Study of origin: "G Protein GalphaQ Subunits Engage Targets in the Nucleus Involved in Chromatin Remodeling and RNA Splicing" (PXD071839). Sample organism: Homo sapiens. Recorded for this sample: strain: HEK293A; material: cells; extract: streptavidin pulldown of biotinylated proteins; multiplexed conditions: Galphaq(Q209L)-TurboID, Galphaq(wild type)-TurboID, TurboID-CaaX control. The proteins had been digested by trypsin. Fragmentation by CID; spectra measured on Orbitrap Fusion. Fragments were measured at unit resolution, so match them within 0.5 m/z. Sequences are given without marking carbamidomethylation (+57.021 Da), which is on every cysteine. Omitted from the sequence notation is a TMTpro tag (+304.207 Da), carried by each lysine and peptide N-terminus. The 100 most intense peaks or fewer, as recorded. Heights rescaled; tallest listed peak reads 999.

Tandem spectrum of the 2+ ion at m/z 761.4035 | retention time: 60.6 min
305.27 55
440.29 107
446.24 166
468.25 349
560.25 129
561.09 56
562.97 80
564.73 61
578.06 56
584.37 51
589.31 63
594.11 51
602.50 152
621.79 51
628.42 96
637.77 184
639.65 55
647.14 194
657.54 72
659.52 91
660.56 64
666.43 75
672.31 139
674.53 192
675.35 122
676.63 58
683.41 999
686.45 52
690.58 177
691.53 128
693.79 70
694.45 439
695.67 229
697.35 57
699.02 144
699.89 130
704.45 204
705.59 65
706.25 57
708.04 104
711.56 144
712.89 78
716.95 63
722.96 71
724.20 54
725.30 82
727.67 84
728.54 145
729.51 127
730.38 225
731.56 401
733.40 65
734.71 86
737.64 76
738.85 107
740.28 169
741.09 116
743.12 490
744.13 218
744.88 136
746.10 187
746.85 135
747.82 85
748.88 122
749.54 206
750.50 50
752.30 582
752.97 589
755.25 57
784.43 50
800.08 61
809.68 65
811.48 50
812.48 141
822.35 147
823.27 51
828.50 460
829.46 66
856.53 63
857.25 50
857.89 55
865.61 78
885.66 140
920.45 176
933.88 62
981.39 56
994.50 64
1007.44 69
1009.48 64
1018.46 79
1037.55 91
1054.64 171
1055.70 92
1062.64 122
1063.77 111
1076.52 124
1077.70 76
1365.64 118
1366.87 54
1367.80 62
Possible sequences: {"YPEPERPSSR": "almost certain"}
Precursor error: +1.1 ppm
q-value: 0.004
Protein match: Protein transport protein Sec16A (SEC16A, O15027)
Protein positions: 1215-1224
Protein's organism: Homo sapiens
Order not fixed by the main ion series: P2-E3, P7-R10
Peak identities: 440.29 (a1), 446.24 (y4), 468.25 (b1), 584.37 (y5-H2O), 602.50 (y5), 666.43 (a3), 694.45 (b3), 731.56 (y6), 752.30 (precursor-H2O^2), 811.48 (y7-NH3), 828.50 (y7), 829.46 (y7 M+1), 920.45 (b5), 1037.55 (y9-NH3), 1054.64 (y9), 1055.70 (y9 M+1), 1076.52 (b6), 1077.70 (b6 M+1)